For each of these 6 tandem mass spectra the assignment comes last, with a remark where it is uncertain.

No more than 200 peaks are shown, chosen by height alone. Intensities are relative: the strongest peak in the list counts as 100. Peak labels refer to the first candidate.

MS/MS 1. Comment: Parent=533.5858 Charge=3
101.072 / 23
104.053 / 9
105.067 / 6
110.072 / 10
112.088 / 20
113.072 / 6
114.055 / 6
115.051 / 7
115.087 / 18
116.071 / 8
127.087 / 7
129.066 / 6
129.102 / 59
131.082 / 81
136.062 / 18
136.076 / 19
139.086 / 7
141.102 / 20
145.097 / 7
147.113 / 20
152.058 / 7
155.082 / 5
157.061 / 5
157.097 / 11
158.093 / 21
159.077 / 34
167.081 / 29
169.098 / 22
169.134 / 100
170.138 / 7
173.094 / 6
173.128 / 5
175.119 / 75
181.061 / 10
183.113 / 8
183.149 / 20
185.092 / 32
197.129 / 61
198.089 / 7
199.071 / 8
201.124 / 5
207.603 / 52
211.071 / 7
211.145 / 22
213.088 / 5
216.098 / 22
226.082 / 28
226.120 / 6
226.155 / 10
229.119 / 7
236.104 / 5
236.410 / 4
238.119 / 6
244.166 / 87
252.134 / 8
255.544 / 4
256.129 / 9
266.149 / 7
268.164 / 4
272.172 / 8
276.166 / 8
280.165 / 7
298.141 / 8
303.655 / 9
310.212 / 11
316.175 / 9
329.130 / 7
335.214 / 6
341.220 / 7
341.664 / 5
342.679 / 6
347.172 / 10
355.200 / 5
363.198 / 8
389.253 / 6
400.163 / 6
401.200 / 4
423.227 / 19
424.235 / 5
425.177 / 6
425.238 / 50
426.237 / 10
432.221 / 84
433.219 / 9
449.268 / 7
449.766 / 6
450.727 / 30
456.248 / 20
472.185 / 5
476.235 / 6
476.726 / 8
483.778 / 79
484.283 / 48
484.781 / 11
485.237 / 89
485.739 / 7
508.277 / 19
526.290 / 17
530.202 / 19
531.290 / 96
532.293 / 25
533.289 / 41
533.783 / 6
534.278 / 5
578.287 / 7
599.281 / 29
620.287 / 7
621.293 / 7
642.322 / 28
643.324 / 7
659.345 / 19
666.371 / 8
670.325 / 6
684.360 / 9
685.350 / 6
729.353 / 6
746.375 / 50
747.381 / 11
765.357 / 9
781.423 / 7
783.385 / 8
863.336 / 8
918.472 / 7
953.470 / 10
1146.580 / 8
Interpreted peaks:
| m/z | ion |
|---|---|
| 101.07 | Imm-Q |
| 112.09 | Imm-R-NH3 |
| 131.08 | a2 |
| 158.09 | y1-NH3 |
| 159.08 | b2 |
| 175.12 | y1 |
| 238.12 | b3-H2O |
| 256.13 | b3 |
| 266.15 | y5-H3PO4(2+) |
| 268.16 | internal APV |
| 276.17 | y2 |
| 310.21 | internal PVL |
| 355.20 | b4 |
| 363.20 | y3 |
| 401.20 | internal LDTA |
| 425.24 | internal PVLD |
| 426.24 | internal PVLD iso1 |
| 432.22 | y4-H3PO4 |
| 526.29 | internal PVLDT |
| 530.20 | y4 |
| 531.29 | y5-H3PO4 |
| 532.29 | y5-H3PO4 iso1 |
| 659.35 | y6-H3PO4 |
| 684.36 | b7 |
| 746.38 | y7-H3PO4 |
| 747.38 | y7-H3PO4 iso1 |
| 918.47 | y9-H3PO4 |
| 953.47 | b10-NH3 |
| 1146.58 | y11-H3PO4 |
Possible identities:
* SAPVLDTASQVS[Phospho]STR, probability 0.95
Modified residues: phosphorylation on S12
Calculated monoisotopic mass: 1597.7349 Da
Matched intensity: 33%
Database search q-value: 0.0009
Organism: Neurospora crassa
Order taken from the database: S1-A2, L5-T7, A8-V11

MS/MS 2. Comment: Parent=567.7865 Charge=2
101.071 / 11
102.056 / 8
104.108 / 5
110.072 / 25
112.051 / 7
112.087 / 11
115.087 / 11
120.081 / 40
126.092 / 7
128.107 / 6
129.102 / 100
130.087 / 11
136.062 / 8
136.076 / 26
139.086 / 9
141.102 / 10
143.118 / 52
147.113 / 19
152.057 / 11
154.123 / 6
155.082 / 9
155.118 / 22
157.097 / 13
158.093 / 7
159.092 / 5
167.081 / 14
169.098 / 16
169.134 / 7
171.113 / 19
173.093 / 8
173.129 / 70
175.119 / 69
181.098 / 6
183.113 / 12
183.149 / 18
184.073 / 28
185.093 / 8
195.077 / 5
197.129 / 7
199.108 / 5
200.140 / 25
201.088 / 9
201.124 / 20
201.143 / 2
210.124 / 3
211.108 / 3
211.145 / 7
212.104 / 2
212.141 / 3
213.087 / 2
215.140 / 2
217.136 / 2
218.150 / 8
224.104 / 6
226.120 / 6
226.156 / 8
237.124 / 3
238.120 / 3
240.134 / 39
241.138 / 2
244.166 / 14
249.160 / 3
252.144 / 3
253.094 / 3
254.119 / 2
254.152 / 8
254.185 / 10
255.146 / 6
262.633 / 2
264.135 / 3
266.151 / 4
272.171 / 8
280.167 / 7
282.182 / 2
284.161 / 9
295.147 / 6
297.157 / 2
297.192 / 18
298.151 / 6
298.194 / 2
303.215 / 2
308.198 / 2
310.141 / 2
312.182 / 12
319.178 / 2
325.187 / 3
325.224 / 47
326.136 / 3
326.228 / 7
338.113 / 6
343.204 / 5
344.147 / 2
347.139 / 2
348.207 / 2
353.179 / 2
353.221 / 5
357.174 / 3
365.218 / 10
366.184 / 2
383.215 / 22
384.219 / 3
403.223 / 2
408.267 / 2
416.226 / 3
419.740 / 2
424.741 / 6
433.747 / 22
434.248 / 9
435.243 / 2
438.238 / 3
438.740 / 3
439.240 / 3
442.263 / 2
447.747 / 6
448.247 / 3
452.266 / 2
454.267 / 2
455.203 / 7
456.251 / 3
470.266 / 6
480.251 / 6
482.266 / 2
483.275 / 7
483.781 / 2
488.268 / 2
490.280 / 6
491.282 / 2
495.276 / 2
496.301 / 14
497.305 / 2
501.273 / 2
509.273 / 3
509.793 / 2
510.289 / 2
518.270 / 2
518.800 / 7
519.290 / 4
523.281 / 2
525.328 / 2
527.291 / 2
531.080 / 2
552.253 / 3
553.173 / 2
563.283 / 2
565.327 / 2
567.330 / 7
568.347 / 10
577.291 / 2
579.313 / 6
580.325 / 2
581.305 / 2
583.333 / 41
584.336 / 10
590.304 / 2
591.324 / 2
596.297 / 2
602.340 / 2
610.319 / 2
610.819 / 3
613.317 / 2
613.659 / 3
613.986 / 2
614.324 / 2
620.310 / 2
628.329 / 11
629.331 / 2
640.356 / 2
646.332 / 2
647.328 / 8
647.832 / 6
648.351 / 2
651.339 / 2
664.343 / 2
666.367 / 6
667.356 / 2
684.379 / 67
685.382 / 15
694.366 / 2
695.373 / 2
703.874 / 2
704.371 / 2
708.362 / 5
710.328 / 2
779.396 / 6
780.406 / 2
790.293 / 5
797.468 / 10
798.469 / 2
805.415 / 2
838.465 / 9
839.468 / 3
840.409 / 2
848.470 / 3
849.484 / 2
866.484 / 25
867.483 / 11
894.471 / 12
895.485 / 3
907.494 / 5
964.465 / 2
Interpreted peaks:
| m/z | ion |
|---|---|
| 110.07 | Imm-H |
| 112.09 | Imm-R-NH3 |
| 143.12 | a2 |
| 158.09 | y1-NH3 |
| 171.11 | b2 |
| 175.12 | y1 |
| 240.13 | b3-H3PO4 |
| 241.14 | b3-H3PO4 iso1 |
| 295.15 | y2-NH3 |
| 312.18 | y2 |
| 338.11 | b3 |
| 353.22 | b4-H3PO4 |
| 366.18 | y3-NH3 |
| 383.22 | y3 |
| 384.22 | y3 iso1 |
| 433.75 | y8-H3PO4(2+) |
| 434.25 | y8-H3PO4(2+) iso1 |
| 454.27 | b5-H3PO4 |
| 483.28 | y9-H3PO4(2+) |
| 483.78 | y9-H3PO4(2+) iso1 |
| 496.30 | y4 |
| 497.31 | y4 iso1 |
| 518.80 | parent-H3PO4(2+) |
| 552.25 | b5 |
| 565.33 | y5-H2O |
| 583.33 | y5 |
| 584.34 | y5 iso1 |
| 666.37 | y6-H2O |
| 667.36 | y6-NH3 |
| 684.38 | y6 |
| 685.38 | y6 iso1 |
| 797.47 | y7 |
| 798.47 | y7 iso1 |
| 866.48 | y8-H3PO4 |
| 867.48 | y8-H3PO4 iso1 |
| 964.47 | y8 |
Possible identities:
* AVS[Phospho]LTSLAHR, probability 0.99
Modified residues: phosphorylation on S3
Calculated monoisotopic mass: 1133.5594 Da
Matched intensity: 32%
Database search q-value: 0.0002
Organism: Neurospora crassa
Order taken from the database: A1-V2

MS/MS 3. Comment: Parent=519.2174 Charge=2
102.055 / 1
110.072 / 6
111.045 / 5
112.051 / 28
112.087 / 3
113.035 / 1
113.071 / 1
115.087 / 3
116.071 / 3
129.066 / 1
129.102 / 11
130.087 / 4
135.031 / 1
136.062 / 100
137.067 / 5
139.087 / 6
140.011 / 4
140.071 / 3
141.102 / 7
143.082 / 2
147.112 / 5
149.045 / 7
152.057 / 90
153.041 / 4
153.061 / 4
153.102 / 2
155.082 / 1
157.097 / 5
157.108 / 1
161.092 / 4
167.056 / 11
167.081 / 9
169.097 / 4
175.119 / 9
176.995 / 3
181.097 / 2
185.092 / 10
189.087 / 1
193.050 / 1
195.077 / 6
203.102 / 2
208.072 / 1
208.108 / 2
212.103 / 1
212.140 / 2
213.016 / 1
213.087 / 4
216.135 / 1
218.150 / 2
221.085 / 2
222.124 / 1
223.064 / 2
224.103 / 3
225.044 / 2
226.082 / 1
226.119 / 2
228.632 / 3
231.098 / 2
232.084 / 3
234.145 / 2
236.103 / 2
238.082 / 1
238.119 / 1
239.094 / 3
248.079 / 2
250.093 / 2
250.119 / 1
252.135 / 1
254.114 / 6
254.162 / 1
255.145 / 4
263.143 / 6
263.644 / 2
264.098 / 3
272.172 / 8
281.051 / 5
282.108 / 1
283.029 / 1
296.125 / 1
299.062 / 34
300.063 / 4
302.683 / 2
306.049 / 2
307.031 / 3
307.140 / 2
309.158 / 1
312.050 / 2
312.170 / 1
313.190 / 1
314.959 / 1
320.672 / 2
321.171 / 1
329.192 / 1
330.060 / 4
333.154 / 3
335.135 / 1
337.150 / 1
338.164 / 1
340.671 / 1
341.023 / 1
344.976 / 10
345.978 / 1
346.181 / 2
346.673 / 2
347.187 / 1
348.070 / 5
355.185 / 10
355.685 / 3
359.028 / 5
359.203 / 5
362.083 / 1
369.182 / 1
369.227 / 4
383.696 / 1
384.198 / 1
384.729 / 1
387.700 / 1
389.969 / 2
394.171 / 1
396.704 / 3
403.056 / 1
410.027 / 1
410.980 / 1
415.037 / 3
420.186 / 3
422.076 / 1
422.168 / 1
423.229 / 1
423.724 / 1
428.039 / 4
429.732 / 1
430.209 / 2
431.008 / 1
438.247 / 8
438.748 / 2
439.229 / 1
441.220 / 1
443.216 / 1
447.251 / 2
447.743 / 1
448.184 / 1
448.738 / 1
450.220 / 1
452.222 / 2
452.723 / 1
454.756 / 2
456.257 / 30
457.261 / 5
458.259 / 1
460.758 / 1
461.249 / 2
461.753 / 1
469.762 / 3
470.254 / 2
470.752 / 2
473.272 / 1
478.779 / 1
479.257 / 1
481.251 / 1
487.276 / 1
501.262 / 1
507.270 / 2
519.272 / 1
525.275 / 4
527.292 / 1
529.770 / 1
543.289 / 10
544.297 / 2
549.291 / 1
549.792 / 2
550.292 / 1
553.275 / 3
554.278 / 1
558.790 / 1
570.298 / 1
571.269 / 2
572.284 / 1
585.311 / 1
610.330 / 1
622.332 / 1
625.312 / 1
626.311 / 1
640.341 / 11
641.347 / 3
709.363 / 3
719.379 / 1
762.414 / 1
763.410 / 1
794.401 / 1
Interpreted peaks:
| m/z | ion |
|---|---|
| 102.06 | a1 |
| 112.09 | Imm-R-NH3 |
| 157.11 | y1-H2O |
| 175.12 | y1 |
| 203.10 | a2 |
| 213.09 | b2-H2O |
| 228.63 | y4(2+) |
| 231.10 | b2 |
| 254.16 | y2-H2O |
| 255.15 | y2-NH3 |
| 263.14 | y5-H2O(2+) |
| 263.64 | y5-H2O(2+) iso1 |
| 272.17 | y2 |
| 320.67 | y6(2+) |
| 321.17 | y6(2+) iso1 |
| 355.19 | y7-H3PO4(2+) |
| 355.69 | y7-H3PO4(2+) iso1 |
| 359.20 | y3 |
| 438.25 | y4-H2O |
| 439.23 | y4-NH3 |
| 456.26 | y4 |
| 457.26 | y4 iso1 |
| 525.28 | y5-H2O |
| 543.29 | y5 |
| 544.30 | y5 iso1 |
| 622.33 | y6-H2O |
| 640.34 | y6 |
| 641.35 | y6 iso1 |
| 709.36 | y7-H3PO4 |
Possible identities:
* ETS[Phospho]PSPSPR, probability 0.99
Modified residues: phosphorylation on S3
Calculated monoisotopic mass: 1036.4227 Da
Matched intensity: 20%
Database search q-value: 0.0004
Organism: Neurospora crassa
Order taken from the database: E1-T2

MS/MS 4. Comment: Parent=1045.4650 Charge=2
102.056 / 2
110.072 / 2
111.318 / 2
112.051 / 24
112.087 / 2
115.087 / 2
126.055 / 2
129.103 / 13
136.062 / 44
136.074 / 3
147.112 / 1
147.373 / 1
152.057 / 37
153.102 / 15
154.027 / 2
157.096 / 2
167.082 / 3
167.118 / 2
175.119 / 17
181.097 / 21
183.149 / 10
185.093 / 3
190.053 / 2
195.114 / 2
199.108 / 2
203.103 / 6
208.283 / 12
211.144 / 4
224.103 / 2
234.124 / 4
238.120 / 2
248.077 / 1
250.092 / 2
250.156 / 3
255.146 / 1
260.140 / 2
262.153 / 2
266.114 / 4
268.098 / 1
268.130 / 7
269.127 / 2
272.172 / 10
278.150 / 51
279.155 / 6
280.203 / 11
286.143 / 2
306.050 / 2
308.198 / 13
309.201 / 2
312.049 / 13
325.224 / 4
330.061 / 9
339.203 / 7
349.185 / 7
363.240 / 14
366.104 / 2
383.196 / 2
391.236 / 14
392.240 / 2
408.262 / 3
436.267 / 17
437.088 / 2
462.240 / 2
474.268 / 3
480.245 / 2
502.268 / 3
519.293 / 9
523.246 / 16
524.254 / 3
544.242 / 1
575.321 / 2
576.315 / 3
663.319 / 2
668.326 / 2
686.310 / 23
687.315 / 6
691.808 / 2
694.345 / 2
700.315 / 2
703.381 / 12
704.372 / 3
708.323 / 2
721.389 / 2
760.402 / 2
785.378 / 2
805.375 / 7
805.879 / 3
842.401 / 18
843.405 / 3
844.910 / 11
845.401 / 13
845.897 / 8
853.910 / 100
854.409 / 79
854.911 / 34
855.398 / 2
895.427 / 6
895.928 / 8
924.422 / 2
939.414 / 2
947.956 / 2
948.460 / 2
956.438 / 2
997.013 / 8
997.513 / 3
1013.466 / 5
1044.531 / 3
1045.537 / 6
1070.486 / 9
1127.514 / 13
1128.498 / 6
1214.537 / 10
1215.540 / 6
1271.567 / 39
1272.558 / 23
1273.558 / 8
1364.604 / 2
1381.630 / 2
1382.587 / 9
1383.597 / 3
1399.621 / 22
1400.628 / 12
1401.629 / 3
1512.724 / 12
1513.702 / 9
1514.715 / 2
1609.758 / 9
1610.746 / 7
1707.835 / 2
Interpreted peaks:
| m/z | ion |
|---|---|
| 112.09 | Imm-R-NH3 |
| 129.10 | internal GV-CO |
| 136.07 | Imm-Y |
| 157.10 | internal GV |
| 167.12 | internal PP-CO |
| 175.12 | y1 |
| 183.15 | internal PI-CO |
| 185.09 | b2-H2O |
| 195.11 | internal PP |
| 203.10 | b2 |
| 211.14 | internal PI |
| 262.15 | y2 |
| 286.14 | b3-H3PO4 |
| 308.20 | internal PPI |
| 309.20 | internal PPI iso1 |
| 339.20 | internal PIQ |
| 349.19 | y3 |
| 366.10 | b3-H2O |
| 383.20 | b4-H3PO4 |
| 480.25 | b5-H3PO4 |
| 523.25 | y5 |
| 524.25 | y5 iso1 |
| 686.31 | y6 |
| 687.32 | y6 iso1 |
| 691.81 | y15-NH3(2+) |
| 700.32 | y15(2+) |
| 721.39 | b7-H3PO4 |
| 785.38 | y7 |
| 805.38 | y17(2+) |
| 805.88 | y17(2+) iso1 |
| 842.40 | y8 |
| 843.41 | y8 iso1 |
| 844.91 | y18-H2O(2+) |
| 845.40 | y18-NH3(2+) |
| 845.90 | y18-NH3(2+) iso1 |
| 853.91 | y18(2+) |
| 854.41 | y18(2+) iso1 |
| 854.91 | y18(2+) iso2 |
| 895.43 | y19-H3PO4(2+) |
| 895.93 | y19-H3PO4(2+) iso1 |
| 939.41 | y9-NH3 |
| 956.44 | y9 |
| 1013.47 | y10 |
| 1070.49 | y11 |
| 1127.51 | y12 |
| 1214.54 | y13 |
| 1215.54 | y13 iso1 |
| 1271.57 | y14 |
| 1382.59 | y15-NH3 |
| 1383.60 | y15-NH3 iso1 |
| 1399.62 | y15 |
| 1400.63 | y15 iso1 |
| 1401.63 | y15 iso2 |
| 1609.76 | y17 |
Possible identities:
* TTT[Phospho]PPIQGSGGGNGVYSSSSR, probability 0.99
Modified residues: phosphorylation on T3
Calculated monoisotopic mass: 2088.9113 Da
Matched intensity: 54%
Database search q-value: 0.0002
Organism: Neurospora crassa
Order taken from the database: P5-I6

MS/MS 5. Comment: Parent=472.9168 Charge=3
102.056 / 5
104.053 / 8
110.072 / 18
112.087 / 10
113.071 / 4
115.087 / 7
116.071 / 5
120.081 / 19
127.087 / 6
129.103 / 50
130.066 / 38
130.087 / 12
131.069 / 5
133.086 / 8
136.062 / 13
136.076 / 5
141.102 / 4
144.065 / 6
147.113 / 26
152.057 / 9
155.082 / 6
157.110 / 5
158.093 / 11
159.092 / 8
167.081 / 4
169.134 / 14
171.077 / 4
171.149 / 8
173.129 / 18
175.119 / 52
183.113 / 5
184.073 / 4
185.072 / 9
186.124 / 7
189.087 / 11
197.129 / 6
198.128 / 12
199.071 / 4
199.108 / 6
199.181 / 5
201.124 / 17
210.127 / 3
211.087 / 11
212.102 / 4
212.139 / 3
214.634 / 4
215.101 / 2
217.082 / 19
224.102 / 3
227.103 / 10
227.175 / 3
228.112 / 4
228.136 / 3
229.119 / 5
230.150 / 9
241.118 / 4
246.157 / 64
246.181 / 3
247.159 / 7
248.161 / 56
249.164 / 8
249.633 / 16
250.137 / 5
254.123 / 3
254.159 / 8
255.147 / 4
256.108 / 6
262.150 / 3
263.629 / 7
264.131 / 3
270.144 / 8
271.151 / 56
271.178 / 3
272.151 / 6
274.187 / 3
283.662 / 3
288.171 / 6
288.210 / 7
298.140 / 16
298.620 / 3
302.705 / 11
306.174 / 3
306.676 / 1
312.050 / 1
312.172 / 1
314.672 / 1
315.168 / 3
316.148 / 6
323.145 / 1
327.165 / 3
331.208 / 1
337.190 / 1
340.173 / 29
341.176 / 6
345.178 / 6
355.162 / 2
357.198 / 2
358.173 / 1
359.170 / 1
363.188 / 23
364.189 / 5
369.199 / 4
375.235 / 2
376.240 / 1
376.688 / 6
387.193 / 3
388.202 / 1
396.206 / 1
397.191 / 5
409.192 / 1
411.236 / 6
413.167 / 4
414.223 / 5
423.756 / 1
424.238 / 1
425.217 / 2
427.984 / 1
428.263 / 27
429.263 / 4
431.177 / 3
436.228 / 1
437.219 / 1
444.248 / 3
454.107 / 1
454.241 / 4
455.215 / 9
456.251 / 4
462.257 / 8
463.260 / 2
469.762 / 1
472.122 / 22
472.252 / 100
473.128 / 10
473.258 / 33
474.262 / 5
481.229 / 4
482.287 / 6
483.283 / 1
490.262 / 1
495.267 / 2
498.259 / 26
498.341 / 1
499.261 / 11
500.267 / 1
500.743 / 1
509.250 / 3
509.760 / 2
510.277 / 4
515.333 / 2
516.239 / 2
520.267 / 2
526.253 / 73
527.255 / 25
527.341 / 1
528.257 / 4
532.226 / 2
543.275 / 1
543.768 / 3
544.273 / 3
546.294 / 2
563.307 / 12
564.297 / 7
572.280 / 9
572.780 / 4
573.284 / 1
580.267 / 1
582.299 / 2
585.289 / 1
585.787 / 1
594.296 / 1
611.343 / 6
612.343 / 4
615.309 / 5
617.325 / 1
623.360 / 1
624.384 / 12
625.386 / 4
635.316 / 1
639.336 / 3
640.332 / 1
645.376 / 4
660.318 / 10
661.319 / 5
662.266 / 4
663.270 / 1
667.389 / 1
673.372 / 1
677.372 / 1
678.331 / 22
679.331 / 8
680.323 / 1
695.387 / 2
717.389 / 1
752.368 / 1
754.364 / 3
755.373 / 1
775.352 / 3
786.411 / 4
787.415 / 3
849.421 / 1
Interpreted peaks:
| m/z | ion |
|---|---|
| 112.09 | Imm-R-NH3 |
| 157.11 | y1-H2O |
| 158.09 | y1-NH3 |
| 175.12 | y1 |
| 214.63 | y4(2+) |
| 254.16 | b2 |
| 274.19 | y2 |
| 331.21 | y3 |
| 411.24 | y4-NH3 |
| 428.26 | y4 |
| 429.26 | y4 iso1 |
| 495.27 | b5-H3PO4 |
| 543.77 | b10(2+) |
| 544.27 | b10(2+) iso1 |
| 572.28 | b11(2+) |
| 572.78 | b11(2+) iso1 |
| 573.28 | b11(2+) iso2 |
| 582.30 | y11(2+) |
| 624.38 | y6 |
| 625.39 | y6 iso1 |
| 662.27 | b6-H2O |
| 663.27 | b6-H2O iso1 |
| 695.39 | b7-H3PO4 |
| 775.35 | b7-H2O |
Possible identities:
* RPTS[Phospho]ASLPVPGVR, probability 0.40
* RPT[Phospho]SASLPVPGVR, probability 0.25
* RPTSAS[Phospho]LPVPGVR, probability 0.25
Organism: Neurospora crassa

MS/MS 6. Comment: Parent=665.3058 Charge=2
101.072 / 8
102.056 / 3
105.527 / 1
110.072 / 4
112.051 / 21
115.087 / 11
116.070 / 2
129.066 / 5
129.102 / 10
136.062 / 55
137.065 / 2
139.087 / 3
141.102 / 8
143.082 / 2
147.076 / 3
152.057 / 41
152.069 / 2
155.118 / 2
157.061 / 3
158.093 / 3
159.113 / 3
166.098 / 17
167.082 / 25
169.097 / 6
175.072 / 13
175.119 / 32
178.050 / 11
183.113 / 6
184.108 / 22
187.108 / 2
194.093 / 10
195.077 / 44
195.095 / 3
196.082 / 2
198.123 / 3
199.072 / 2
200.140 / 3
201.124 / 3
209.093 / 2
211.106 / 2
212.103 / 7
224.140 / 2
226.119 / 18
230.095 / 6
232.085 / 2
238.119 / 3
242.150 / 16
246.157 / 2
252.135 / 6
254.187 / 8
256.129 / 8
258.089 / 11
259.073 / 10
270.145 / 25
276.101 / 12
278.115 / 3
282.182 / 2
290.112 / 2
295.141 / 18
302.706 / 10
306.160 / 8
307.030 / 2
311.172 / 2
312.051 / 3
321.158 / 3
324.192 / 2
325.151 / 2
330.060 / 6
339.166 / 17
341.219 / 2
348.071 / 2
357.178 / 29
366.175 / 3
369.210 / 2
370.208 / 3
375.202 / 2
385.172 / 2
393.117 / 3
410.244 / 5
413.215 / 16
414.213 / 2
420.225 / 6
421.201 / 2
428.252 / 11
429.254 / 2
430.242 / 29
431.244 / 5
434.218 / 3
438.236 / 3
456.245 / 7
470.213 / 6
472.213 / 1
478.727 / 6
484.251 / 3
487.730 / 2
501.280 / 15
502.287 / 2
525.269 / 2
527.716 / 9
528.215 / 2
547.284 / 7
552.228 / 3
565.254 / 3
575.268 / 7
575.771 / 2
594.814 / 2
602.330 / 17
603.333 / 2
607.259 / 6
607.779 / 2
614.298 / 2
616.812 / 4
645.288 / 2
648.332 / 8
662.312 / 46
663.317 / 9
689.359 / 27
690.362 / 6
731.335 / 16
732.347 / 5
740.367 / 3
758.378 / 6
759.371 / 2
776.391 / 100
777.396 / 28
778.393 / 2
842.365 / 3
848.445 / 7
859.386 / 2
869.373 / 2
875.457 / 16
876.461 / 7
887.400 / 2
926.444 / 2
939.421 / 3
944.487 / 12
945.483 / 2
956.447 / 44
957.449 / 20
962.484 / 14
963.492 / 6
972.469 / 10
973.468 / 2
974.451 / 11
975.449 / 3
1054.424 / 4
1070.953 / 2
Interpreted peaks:
| m/z | ion |
|---|---|
| 147.08 | a2 |
| 157.06 | b2-H2O |
| 158.09 | y1-NH3 |
| 175.07 | b2 |
| 175.12 | y1 |
| 238.12 | internal APS-H2O |
| 246.16 | y2 |
| 256.13 | internal APS |
| 270.15 | b3-H2O |
| 357.18 | b4-H3PO4 |
| 413.22 | y4-NH3 |
| 430.24 | y4 |
| 431.24 | y4 iso1 |
| 438.24 | y9(2+) |
| 456.25 | b5-H3PO4 |
| 484.25 | y5-NH3 |
| 501.28 | y5 |
| 502.29 | y5 iso1 |
| 602.33 | y6 |
| 603.33 | y6 iso1 |
| 689.36 | y7 |
| 690.36 | y7 iso1 |
| 758.38 | y8-H2O |
| 759.37 | y8-NH3 |
| 776.39 | y8 |
| 777.40 | y8 iso1 |
| 778.39 | y8 iso2 |
| 875.46 | y9 |
| 876.46 | y9 iso1 |
| 944.49 | y10-H3PO4 |
| 945.48 | y10-H3PO4 iso1 |
Possible identities:
* SSLS[Phospho]VSSTAPSAR, probability 0.85
* SS[Phospho]LSVSSTAPSAR, probability 0.10
* S[Phospho]SLSVSSTAPSAR, probability 0.05
Modified residues: phosphorylation on S4
Calculated monoisotopic mass: 1328.5973 Da
Matched intensity: 33%
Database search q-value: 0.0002
Organism: Neurospora crassa
Order taken from the database: L3-S4, P10-S11

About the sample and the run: The sample is from Neurospora crassa. The sample was digested using trypsin. Mass spectrometer used: Q Exactive.